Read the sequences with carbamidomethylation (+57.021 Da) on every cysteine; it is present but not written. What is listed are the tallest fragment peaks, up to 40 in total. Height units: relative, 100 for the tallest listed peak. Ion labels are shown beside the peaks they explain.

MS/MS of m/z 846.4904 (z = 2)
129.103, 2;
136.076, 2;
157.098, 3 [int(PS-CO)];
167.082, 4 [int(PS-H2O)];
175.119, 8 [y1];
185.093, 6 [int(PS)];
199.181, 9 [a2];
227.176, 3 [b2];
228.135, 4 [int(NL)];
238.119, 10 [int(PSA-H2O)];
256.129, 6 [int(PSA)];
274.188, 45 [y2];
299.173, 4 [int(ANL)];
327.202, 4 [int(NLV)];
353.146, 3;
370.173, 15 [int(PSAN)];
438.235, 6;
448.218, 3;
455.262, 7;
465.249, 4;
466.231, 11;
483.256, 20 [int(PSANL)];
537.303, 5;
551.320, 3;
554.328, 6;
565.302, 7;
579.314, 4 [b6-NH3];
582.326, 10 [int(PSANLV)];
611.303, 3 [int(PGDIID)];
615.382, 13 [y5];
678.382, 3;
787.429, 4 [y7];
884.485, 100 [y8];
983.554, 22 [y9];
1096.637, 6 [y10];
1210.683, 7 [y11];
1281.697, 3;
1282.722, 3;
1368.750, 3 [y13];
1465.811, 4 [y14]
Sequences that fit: {"LLPSANLVPGDIIDVR": "99%"}
Matched intensity: 82% | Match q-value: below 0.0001 | From protein: P-type Ca(2+) transporter (BN1205_025160, B6KJD0) | Species: Toxoplasma gondii | Precursor neutral mass: 1690.966 Da | Order not shown by the fragments: S4-A5, G10-D11, I12-D14

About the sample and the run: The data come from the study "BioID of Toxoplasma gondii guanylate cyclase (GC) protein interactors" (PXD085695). Sample species: Toxoplasma gondii RH. Experimental condition: strain: RH; material: tachyzoites (purified from human foreskin fibroblasts); treatment: biotin 160 µM; time: 18 h; medium: D10 medium on human foreskin fibroblasts; extract: streptavidin pull-down of biotinylated proteins, on-bead trypsin digest. Protease for the digest: trypsin. These spectra were measured on Q Exactive.